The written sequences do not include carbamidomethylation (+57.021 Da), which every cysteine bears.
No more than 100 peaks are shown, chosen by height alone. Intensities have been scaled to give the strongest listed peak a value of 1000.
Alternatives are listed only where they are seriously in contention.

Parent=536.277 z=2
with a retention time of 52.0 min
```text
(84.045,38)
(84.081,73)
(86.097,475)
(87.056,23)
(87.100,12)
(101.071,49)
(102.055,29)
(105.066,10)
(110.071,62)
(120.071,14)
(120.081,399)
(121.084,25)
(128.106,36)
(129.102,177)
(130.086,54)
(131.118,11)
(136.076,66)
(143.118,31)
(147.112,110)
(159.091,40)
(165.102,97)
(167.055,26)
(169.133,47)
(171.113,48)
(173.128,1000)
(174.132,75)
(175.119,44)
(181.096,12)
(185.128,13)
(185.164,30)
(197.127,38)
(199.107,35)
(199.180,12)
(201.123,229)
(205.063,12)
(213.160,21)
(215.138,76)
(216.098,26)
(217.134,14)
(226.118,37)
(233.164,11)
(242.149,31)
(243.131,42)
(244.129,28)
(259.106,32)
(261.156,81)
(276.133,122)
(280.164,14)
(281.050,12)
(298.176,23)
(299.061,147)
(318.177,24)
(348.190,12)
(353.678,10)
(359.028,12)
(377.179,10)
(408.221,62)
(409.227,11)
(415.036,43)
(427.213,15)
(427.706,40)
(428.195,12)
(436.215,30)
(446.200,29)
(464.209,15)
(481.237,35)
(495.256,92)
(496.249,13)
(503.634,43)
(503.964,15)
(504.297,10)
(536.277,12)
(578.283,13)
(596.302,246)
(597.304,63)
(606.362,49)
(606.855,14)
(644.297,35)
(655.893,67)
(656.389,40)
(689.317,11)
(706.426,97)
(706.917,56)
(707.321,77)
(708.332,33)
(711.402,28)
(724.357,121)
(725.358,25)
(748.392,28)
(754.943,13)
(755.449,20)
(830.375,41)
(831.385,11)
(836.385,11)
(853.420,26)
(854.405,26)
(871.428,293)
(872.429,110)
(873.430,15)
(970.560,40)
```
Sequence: SIFQTSFNK, probability 99%
Modified residues: none | Elemental formula: C49H74N12O15 | Share of listed intensity explained: 67% | Taxon: Nasonia vitripennis
Fragment ions: 173.128 a2; 86.097 imm(L/I); 120.081 imm(F); 871.428 y7; 596.302 y5; 201.123 b2; 129.102 y1-H2O; 276.133 int FQ; 724.357 y6; 147.112 y1; 872.429 y7 M+1; 495.256 y4; 261.156 y2; 174.132 a2 M+1; 84.081 imm(K-NH3); 597.304 y5 M+1; 408.221 y3; 130.086 y1-NH3; 101.071 imm(Q); 427.706 y7-NH3++; 84.045 imm(Q-NH3); 436.215 y7++; 244.129 y2-NH3; 853.420 y7-H2O; 854.405 y7-NH3; 121.084 imm(F) M+1; 725.358 y6 M+1; 87.056 imm(N); 427.213 y7-H2O++; 464.209 int FQTS; 873.430 y7 M+2; 578.283 y5-H2O; 348.190 b3; 536.277 p++; 87.100 imm(L/I) M+1; 409.227 y3 M+1; 353.678 y6-H2O++; 377.179 int FQT

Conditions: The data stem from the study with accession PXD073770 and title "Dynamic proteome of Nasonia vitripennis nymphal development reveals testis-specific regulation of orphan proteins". organism=Nasonia vitripennis. Proteins were subjected to digestion with trypsin. Spectra from Q Exactive HF.